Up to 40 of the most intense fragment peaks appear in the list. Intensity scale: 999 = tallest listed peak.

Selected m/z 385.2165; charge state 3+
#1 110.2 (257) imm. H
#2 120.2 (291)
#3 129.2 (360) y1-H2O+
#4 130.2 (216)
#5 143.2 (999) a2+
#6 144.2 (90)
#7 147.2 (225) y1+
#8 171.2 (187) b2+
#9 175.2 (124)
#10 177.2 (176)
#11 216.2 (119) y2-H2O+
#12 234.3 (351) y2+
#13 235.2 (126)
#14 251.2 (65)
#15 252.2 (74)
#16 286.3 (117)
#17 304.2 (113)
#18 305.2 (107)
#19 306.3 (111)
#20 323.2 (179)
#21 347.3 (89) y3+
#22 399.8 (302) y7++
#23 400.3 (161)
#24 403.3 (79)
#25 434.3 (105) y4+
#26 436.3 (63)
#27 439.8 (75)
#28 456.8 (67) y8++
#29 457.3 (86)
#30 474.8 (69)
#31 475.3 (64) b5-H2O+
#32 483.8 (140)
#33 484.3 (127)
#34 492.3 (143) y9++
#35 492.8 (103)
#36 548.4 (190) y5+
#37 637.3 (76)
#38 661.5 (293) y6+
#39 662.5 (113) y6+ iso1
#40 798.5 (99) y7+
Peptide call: AVANHLNSLSK
Confidence: 99%
PTMs: none
Elemental formula: C49H84N16O16
Mass error: +2.2 ppm
Intensity explained: 59%
Backbone bonds with an ion: 9 of 10
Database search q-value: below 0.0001
Protein: Aspartokinase (Nmar_1754, A9A2X3)
Species: Nitrosopumilus maritimus

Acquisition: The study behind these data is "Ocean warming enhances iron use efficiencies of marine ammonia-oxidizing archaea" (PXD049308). In terms of species, the sample is from Nitrosopumilus maritimus SCM1. Digest: trypsin. Instrument for these spectra: Orbitrap Fusion. Low-resolution MS/MS; allow 0.5 m/z on fragment masses.